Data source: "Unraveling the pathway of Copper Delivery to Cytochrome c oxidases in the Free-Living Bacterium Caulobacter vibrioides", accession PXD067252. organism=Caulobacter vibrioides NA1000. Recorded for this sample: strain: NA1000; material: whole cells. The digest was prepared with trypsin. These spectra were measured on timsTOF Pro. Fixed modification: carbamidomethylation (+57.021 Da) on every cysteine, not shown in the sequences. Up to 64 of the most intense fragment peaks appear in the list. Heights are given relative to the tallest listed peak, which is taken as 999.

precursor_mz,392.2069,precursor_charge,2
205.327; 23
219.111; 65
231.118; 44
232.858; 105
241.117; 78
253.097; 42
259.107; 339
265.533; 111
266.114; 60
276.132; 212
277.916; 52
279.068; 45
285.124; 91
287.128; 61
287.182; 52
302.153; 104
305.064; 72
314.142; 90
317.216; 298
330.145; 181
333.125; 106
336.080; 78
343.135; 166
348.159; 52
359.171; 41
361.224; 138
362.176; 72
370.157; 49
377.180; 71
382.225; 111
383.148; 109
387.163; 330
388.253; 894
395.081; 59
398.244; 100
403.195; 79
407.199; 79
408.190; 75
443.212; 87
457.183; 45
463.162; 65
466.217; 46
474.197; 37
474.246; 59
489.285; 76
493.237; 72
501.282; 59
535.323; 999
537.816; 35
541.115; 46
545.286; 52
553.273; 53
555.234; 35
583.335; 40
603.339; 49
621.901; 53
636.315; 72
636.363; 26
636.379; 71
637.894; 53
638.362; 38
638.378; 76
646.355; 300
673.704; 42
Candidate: M(ox)TFAGIK (98%)
Formula: C35H58N8O10S; Mass error: -0.5 ppm; Matched intensity: 36%; Cleavages seen: 4 of 6; Species: Caulobacter vibrioides; Order not shown by the fragments: G5-K7
Matched peaks:
205.327; 23 ?
219.111; 65 ?
231.118; 44 ?
232.858; 105 ?
241.117; 78 ?
253.097; 42 ?
259.107; 339 ?
265.533; 111 ?
266.114; 60 ?
276.132; 212 int. FAG
277.916; 52 ?
279.068; 45 ?
285.124; 91 ?
287.128; 61 ?
287.182; 52 ?
302.153; 104 ?
305.064; 72 ?
314.142; 90 ?
317.216; 298 y3
330.145; 181 ?
333.125; 106 ?
336.080; 78 ?
343.135; 166 ?
348.159; 52 ?
359.171; 41 ?
361.224; 138 ?
362.176; 72 ?
370.157; 49 ?
377.180; 71 int. TFAG
382.225; 111 ?
383.148; 109 ?
387.163; 330 ?
388.253; 894 y4
395.081; 59 ?
398.244; 100 ?
403.195; 79 b4-CH4SO
407.199; 79 ?
408.190; 75 ?
443.212; 87 ?
457.183; 45 ?
463.162; 65 ?
466.217; 46 ?
474.197; 37 ?
474.246; 59 ?
489.285; 76 ?
493.237; 72 ?
501.282; 59 ?
535.323; 999 y5
537.816; 35 ?
541.115; 46 ?
545.286; 52 ?
553.273; 53 ?
555.234; 35 ?
583.335; 40 ?
603.339; 49 ?
621.901; 53 ?
636.315; 72 ?
636.363; 26 ?
636.379; 71 y6
637.894; 53 ?
638.362; 38 ?
638.378; 76 ?
646.355; 300 ?
673.704; 42 ?